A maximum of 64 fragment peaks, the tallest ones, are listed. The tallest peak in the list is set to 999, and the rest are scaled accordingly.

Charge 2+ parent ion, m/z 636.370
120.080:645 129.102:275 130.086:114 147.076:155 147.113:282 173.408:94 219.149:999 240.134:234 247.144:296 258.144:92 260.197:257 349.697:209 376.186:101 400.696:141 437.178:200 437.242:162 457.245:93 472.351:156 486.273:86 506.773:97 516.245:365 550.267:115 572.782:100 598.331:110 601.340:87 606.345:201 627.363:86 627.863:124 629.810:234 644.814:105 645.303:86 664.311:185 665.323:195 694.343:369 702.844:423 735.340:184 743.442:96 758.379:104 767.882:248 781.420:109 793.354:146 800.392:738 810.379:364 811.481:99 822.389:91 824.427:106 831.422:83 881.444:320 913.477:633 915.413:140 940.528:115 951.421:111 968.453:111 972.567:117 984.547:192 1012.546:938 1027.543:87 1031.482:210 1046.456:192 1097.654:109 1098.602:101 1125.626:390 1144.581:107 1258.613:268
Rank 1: RTVEGAADLVIK, probable, 90%
Elemental formula: C55H98N16O18 | Calculated mass: 1270.7245 Da | Intensity explained: 34% | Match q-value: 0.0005 | Source protein: Uncharacterized protein (FEAC_02510, A0A0D8FY44) | Position in protein: 86-97 | Species: Ferrimicrobium acidiphilum | Order not shown by the fragments: R1-E4, G5-D8
Fragment matches: y1-H2O 129.10 | y1-NH3 130.09 | y1 147.11 | y2 260.20 | b8++ 400.70 | b9++ 457.25 | y4 472.35 | b4 486.27 | b10++ 506.77 | precursor-H2O++ 627.36 | precursor-NH3++ 627.86 | b8 800.39 | b9 913.48 | a10 984.55 | b10 1012.55 | y11-NH3 1098.60 | b11 1125.63

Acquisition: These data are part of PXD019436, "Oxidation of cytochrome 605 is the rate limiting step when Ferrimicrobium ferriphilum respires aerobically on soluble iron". Species of origin: Ferrimicrobium acidiphilum DSM 19497. Sample details: strain: DSM 19497; material: cells. Proteolysis: trypsin. Recorded with HCD fragmentation (instrument: Orbitrap Fusion).